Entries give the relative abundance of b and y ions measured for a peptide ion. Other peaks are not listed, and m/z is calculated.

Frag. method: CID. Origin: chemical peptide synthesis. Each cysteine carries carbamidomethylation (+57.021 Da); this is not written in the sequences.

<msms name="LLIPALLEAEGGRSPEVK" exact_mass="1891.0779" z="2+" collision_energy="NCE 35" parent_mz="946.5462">
<mz>472.277 508.349 559.309 621.433 692.875 710.912 715.410 728.394 734.517 772.431 776.920 829.453 833.462 863.560 890.004 934.597 958.495 1029.532 1063.640 1158.575 1271.659 1333.784 1384.743 1420.816 1455.780 1552.833 1646.911 1745.980</mz>
<intensity>0.04 0.05 0.04 0.06 0.02 0.02 0.02 0.01 0.02 0.04 1.00 0.16 0.20 0.03 0.02 0.02 0.06 0.14 0.02 0.14 0.13 0.08 0.04 0.08 0.02 0.27 0.10 0.05</intensity>
<ann>"y4" "b5" "y5" "b6" "y13++" "b14++" "y6" "y14++" "b7" "y7" "y15++" "y8" "y16++" "b8" "y17++" "b9" "y9" "y10" "b10" "y11" "y12" "b13" "y13" "b14" "y14" "y15" "b16" "b17"</ann>
</msms>

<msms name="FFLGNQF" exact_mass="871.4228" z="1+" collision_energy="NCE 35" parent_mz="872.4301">
<mz>294.145 295.144 408.188 465.209 578.293 579.293 707.351 725.362</mz>
<intensity>0.06 0.06 0.18 0.11 0.96 0.31 1.00 0.10</intensity>
<ann>"y2" "b2" "y3" "y4" "y5" "b5" "b6" "y6"</ann>
</msms>

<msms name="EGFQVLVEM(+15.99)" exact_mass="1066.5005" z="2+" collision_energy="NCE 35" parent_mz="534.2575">
<mz>166.053 295.096 334.140 394.164 462.198 507.248 561.267 606.317 674.351 734.375 773.419 902.462</mz>
<intensity>0.13 0.57 0.04 1.00 0.17 0.86 0.58 0.19 0.97 0.02 0.93 0.20</intensity>
<ann>"y1" "y2" "b3" "y3" "b4" "y4" "b5" "y5" "b6" "y6" "b7" "b8"</ann>
</msms>

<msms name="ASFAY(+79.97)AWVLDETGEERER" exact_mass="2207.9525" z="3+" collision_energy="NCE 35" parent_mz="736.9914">
<mz>295.156 377.182 503.233 560.747 617.289 620.212 666.823 691.249 718.348 759.863 795.381 877.328 916.896 952.415 953.406 976.396 1005.460 1017.928 1025.949 1069.465</mz>
<intensity>0.02 0.02 0.06 0.06 0.15 0.06 0.15 0.06 0.15 0.25 0.33 0.04 0.60 1.00 0.19 0.04 0.04 0.02 0.35 0.02</intensity>
<ann>"y4++" "b4" "y8++" "y9++" "y10++" "b5" "y11++" "b6" "y5" "y12++" "y13++" "b7" "y14++" "y15++" "b16++" "b8" "y8" "b17++" "y16++" "y17++"</ann>
</msms>

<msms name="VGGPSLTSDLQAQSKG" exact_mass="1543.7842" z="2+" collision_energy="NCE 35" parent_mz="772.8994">
<mz>291.166 398.203 419.225 490.262 511.287 612.335 618.321 666.344 694.854 699.367 723.365 731.405 735.383 814.394 846.432 927.478 933.464 1034.511 1055.537 1126.574 1147.595 1234.627 1254.632 1341.664</mz>
<intensity>0.11 0.02 0.09 0.27 0.16 0.03 0.15 0.36 0.38 0.03 0.10 0.19 0.07 0.11 0.14 0.06 0.44 1.00 0.13 0.09 0.13 0.03 0.14 0.04</intensity>
<ann>"y3" "b5" "y4" "y5" "b6" "b7" "y6" "y13++" "y14++" "b8" "y15++" "y7" "b15++" "b9" "y8" "b10" "y9" "y10" "b11" "b12" "y11" "y12" "b13" "b14"</ann>
</msms>

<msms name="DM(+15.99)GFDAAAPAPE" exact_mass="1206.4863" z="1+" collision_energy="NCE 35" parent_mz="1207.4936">
<mz>413.203 467.159 484.240 555.277 582.186 626.314 653.224 724.261 741.341 795.298 892.351 945.431 963.388 1060.440</mz>
<intensity>0.05 0.02 0.11 0.03 0.02 0.02 0.03 0.11 0.02 1.00 0.04 0.22 0.62 0.03</intensity>
<ann>"y4" "b4" "y5" "y6" "b5" "y7" "b6" "b7" "y8" "b8" "b9" "y10" "b10" "b11"</ann>
</msms>

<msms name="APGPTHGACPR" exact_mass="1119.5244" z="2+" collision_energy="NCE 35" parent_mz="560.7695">
<mz>175.119 272.172 349.164 399.687 424.219 432.202 448.214 476.725 503.239 525.251 618.299 689.337 697.320 798.368 849.367 895.420 952.442</mz>
<intensity>0.01 0.05 0.14 0.03 0.01 0.06 0.23 1.00 0.05 0.51 0.01 0.03 0.11 0.02 0.04 0.07 0.09</intensity>
<ann>"y1" "y2" "y6++" "y7++" "b5" "y3" "y8++" "y9++" "y4" "y10++" "b7" "b8" "y6" "y7" "b9" "y8" "y9"</ann>
</msms>